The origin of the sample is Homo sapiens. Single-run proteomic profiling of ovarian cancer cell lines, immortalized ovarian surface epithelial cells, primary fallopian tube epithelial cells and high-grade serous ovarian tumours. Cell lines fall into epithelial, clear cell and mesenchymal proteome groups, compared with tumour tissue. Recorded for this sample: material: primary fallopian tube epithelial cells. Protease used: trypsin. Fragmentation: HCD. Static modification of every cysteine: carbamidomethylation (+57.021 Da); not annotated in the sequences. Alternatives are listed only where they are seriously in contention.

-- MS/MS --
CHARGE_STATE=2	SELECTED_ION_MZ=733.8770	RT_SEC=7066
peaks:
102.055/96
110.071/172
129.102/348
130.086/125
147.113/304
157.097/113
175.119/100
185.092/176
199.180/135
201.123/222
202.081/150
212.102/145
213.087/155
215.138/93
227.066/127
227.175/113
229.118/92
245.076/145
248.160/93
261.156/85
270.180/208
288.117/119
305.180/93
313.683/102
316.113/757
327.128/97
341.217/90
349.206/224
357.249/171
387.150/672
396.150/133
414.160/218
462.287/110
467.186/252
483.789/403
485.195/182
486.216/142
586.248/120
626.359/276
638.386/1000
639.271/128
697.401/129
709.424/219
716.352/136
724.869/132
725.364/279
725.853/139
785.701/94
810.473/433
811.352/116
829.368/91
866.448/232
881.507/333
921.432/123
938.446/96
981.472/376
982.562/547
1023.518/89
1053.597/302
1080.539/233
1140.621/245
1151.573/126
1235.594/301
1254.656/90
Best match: DPNSATATAPPSPLK (secure)
Molecular formula: C63H103N17O23 | Monoisotopic mass: 1465.7413 Da | Precursor mass error: -1.2 ppm | Intensity explained: 49% | Species: Homo sapiens | Precursor neutral mass: 1465.739 Da
Ions assigned:
y6+	638.386
y10+	982.562
y8+	810.473
y1-H2O+	129.102
y9+	881.507
y1+	147.113
y11+	1053.597
p-NH3++	725.364
b5-H2O+	467.186
y12+	1140.621
y7+	709.424
b4+	414.160
b5+	485.195
a2+	185.092
y3+	357.249
b2+	213.087
internal-NS	202.081
internal-PN	212.102
b4-H2O+	396.150
p-H2O++	724.869
b7-H2O+	639.271
y1-NH3+	130.086
b6+	586.248
b9-H2O+	811.352
b3+	327.128
b9+	829.368
y13+	1254.656